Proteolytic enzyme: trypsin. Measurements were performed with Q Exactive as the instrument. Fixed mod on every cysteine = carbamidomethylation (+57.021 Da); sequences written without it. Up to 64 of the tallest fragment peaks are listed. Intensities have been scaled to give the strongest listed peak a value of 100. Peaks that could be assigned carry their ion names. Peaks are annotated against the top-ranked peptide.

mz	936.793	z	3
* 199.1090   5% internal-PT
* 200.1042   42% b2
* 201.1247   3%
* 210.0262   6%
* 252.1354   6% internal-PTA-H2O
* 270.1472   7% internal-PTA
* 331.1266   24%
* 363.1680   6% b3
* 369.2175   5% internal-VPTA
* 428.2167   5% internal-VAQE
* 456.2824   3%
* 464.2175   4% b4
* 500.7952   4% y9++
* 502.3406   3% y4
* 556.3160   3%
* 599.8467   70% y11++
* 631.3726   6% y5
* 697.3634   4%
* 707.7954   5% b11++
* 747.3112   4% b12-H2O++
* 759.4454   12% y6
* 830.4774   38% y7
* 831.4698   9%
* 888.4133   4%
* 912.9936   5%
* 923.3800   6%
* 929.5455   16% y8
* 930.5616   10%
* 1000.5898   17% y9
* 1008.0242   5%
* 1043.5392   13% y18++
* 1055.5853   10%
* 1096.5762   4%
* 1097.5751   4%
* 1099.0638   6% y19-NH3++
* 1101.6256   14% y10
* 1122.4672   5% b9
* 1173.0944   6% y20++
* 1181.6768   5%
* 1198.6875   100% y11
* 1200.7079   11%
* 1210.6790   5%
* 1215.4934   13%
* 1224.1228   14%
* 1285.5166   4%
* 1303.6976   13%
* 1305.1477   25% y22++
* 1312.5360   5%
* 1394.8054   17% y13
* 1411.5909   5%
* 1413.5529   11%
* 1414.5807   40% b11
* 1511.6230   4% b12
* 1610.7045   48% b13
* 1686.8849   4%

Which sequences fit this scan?
  AQYTMQFDHYEPVPTAVAQEVQKK, 0.99